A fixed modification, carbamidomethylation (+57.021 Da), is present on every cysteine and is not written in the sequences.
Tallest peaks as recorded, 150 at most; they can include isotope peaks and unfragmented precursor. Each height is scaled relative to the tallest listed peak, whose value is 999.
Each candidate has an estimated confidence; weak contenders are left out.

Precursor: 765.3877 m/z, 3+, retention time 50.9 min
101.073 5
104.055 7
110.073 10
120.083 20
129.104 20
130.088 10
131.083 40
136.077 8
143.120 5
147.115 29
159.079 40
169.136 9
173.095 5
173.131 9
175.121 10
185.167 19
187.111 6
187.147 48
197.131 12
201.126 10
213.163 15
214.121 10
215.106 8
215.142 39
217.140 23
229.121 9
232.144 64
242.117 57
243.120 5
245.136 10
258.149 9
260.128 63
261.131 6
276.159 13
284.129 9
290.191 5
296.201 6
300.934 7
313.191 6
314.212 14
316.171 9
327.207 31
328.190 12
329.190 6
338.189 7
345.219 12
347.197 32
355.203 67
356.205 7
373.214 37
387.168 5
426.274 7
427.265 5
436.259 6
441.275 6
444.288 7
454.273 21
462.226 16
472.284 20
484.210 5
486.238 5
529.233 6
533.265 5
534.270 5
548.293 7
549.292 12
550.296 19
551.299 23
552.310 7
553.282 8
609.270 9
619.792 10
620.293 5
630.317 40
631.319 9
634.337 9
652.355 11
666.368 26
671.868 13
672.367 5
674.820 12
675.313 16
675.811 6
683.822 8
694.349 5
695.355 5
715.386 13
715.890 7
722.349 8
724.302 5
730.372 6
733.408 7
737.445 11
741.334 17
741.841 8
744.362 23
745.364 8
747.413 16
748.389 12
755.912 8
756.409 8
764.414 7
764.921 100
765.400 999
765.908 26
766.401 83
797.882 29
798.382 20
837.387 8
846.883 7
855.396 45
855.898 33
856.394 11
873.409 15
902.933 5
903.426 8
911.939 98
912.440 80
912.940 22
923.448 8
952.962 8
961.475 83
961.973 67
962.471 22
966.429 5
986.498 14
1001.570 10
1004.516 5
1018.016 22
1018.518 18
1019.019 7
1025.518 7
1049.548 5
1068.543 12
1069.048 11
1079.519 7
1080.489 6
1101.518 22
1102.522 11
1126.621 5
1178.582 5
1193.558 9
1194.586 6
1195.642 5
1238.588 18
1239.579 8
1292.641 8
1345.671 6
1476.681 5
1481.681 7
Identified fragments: imm Q = 101.073, imm H = 110.073, y1-H2O+ = 129.104, y1-NH3+ = 130.088, a2+ = 131.083, y1+ = 147.115, b2+ = 159.079, int AT = 173.095, int LV-CO = 185.167, int TL-CO = 187.147, int TL-H2O = 197.131, int ID-CO = 201.126, int LV = 213.163, int TL = 215.142, int ID = 229.121, b3-H2O+ = 242.117, b3-H2O+ isotope = 243.120, y2-H2O+ = 258.149, b3+ = 260.128, b3+ isotope = 261.131, y2+ = 276.159, int PAD = 284.129, int TLV-H2O = 296.201, int TLV = 314.212, int VID = 328.190, int VID isotope = 329.190, a4+ = 345.219, y3+ = 347.197, b4-H2O+ = 355.203, b4-H2O+ isotope = 356.205, b4+ = 373.214, int LVID = 441.275, a5+ = 444.288, b5-H2O+ = 454.273, y4+ = 462.226, b5+ = 472.284, int PADAE = 484.210, y5+ = 533.265, y11++ = 619.792, y11++ isotope = 620.293, y6+ = 630.317, y6+ isotope = 631.319, y12-H2O++ = 674.820, y12-NH3++ = 675.313, y12-NH3++ isotope = 675.811, y12++ = 683.822, y13++ = 741.334, y13++ isotope = 741.841, y7+ = 744.362, y7+ isotope = 745.364, y14++ = 797.882, y14++ isotope = 798.382, y15-NH3++ = 846.883, y15++ = 855.396, y15++ isotope = 855.898, y15++ 2nd isotope = 856.394, y8+ = 873.409, y16-H2O++ = 902.933, y16-NH3++ = 903.426, y16++ = 911.939, y16++ isotope = 912.440, y16++ 2nd isotope = 912.940, y17-NH3++ = 952.962, y17++ = 961.475, y17++ isotope = 961.973, y17++ 2nd isotope = 962.471, y9+ = 986.498, y18++ = 1018.016, y18++ isotope = 1018.518, y18++ 2nd isotope = 1019.019, y19++ = 1068.543, y19++ isotope = 1069.048, y10+ = 1101.518, y10+ isotope = 1102.522, y11+ = 1238.588, y13+ = 1481.681
Potential peptides:
* SATLVIDIDQHDLENPADAEK (99%)
Modified residues: none | Mass error: +14.8 ppm | Bonds covered: 19 of 20 | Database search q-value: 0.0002 | Measured neutral mass: 2293.141 Da | Residues whose order the peaks leave open: S1-A2

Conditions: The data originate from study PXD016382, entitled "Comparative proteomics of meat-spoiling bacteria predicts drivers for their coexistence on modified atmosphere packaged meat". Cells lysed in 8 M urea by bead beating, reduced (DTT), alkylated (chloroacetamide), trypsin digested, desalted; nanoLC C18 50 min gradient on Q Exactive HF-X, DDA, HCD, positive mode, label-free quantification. The sample: material: bacterial cells; medium: meat simulation medium; time: exponential growth phase. Proteins were subjected to digestion with trypsin. Fragmentation was carried out by HCD, with Q Exactive HF-X as the instrument.